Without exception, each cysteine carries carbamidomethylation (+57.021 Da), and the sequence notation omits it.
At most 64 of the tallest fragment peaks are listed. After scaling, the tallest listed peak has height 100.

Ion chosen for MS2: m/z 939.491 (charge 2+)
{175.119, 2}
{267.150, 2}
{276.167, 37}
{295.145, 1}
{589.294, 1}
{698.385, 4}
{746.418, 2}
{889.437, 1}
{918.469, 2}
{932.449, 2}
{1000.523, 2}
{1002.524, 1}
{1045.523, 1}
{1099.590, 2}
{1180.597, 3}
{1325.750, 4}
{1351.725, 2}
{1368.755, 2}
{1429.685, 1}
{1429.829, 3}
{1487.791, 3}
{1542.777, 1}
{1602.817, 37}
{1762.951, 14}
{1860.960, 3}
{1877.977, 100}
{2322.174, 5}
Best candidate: DFGESLLVYRPPIDTR
Reliability: 90%
Elemental formula: C85H132N22O26 | Calculated monoisotopic mass: 1876.9683 Da | Intensity explained: 88% | Bond coverage: 6 of 15 | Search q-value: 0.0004 | Stretches of unproven order: F2-E4, S5-R10, P11-I13
Ions assigned:
175.119,y1
276.167,y2
698.385,y6
1429.829,y12
1762.951,y15
1180.597,b10
1487.791,b13
1602.817,b14
1000.523,y8-17
1099.590,y9-17
1325.750,y11-17
1877.977,p

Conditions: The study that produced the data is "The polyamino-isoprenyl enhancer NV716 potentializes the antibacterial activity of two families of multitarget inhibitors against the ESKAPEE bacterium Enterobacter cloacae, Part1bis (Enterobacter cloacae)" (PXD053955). Organism of origin: Enterobacter cloacae. Recorded for this sample: strain: ATCC 23355; material: cell lysate; extract: streptavidin enrichment of click-labelled proteins. The proteins were cleaved with trypsin. Recorded on Q Exactive Plus. Fragments with a clear isotope pattern were recalculated as singly charged ions.